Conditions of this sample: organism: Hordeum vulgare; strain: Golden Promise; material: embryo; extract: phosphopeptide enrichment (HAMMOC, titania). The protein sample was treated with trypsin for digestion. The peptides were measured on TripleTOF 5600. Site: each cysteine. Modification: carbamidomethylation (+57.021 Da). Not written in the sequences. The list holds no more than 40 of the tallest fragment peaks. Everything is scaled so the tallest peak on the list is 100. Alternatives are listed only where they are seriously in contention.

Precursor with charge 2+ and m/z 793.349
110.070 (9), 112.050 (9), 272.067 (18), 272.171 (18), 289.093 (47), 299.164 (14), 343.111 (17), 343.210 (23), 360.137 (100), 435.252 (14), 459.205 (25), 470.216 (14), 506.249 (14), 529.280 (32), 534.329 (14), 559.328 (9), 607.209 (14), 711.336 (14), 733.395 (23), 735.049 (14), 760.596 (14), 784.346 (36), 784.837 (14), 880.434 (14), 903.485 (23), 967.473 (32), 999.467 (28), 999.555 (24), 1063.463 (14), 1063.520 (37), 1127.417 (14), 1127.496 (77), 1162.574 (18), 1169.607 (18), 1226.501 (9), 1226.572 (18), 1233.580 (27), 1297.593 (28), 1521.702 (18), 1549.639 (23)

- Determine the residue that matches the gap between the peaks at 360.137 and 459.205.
  A residue mass of 99.068, that of valine (V), matches the observed gap of 99.068.

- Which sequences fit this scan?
  CQAVCSM[+15.9949]AQVIM[+15.9949]R [0.99]

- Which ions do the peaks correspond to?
  b2-NH3 272.067
b2 289.093
b3-NH3 343.111
b3 360.137
b4 459.205
y6 733.395
prec-H2O++ 784.346
prec-NH3++ 784.837
y7 880.434
y8 967.473
y9 1127.496
y10-CH4SO 1162.574
y10 1226.572
y11 1297.593

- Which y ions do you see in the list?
  y6, y7, y8, y9, y10 and y11.

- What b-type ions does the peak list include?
  b2, b3 and b4.

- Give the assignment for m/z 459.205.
  Ion b4 is the peak at m/z 459.205: the first 4 residues (CQAV), charge 1+.